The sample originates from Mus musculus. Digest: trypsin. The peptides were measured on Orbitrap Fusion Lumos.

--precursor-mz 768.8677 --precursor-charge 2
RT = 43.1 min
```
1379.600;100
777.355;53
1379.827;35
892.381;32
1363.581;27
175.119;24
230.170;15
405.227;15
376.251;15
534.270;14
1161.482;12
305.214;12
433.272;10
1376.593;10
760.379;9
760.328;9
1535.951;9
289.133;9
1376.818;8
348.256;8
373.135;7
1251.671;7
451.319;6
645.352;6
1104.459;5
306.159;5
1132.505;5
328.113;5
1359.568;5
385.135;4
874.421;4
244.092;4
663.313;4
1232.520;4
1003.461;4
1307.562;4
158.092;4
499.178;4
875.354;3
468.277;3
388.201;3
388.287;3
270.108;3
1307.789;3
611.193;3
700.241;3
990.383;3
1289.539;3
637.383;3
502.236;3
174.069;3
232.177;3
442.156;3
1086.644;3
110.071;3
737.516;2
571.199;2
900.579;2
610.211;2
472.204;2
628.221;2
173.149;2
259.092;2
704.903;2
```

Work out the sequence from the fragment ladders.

A neutral mass of 1535.721 Da follows from the precursor at m/z 768.8677 with charge 2+.

y-ion series, C-terminus onward, starting at 19.018 (water plus a proton):
y1 175.119: +156.101 = R
y2 306.159: +131.040 = M
y3 405.227: +99.068 = V
y4 534.270: +129.043 = E
y5 663.313: +129.043 = E
y6 777.355: +114.042 = N
y7 892.381: +115.026 = D
y9 1104.459: +212.078 = a mass that would fit D + P
y10 1161.482: +57.023 = G
The last y ion falls 375.25 short of MH+, which corresponds to A with the terminal +304.21

b ladder from the N-terminus, baseline proton = 1.007:
b1 376.251: +375.244 = A with the terminal +304.21
b2 433.272: +57.021 = G
b4 645.352: +212.080 = a mass that would fit D + P
b5 760.379: +115.027 = D
b6 874.421: +114.042 = N
b7 1003.461: +129.040 = E
b8 1132.505: +129.044 = E
Beyond the last b ion, up to the whole peptide (MH+, less water): 386.21 = a gap of unknown composition

These singly charged ions give only part of the sequence: [TMTpro]-AG[212.080 Da]DNEEVMR.

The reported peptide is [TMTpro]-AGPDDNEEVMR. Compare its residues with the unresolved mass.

The gap of 212.080 is PD, calculated 212.080.
Total: 1535.721 Da calculated, 1535.721 Da from the precursor.

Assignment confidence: 0.99
Fragment matches: 158.092 is y1-NH3, 175.119 is y1, 244.092 is NE internal, 259.092 is EE internal, 270.108 is GPD internal, 289.133 is y2-NH3, 305.214 is intact tag, 306.159 is y2, 328.113 is PDD internal, 348.256 is a1, 373.135 is NEE internal, 376.251 is b1, 385.135 is GPDD internal, 388.201 is y3-NH3, 405.227 is y3, 433.272 is b2, 442.156 is PDDN internal, 472.204 is NEEV internal, 534.270 is y4, 571.199 is PDDNE internal, 645.352 is b4, 663.313 is y5, 700.241 is PDDNEE internal, 760.328 is y6-NH3, 760.379 is b5, 777.355 is y6, 874.421 is b6, 875.354 is y7-NH3, 892.381 is y7, 990.383 is y8-NH3, 1003.461 is b7, 1104.459 is y9, 1132.505 is b8, 1161.482 is y10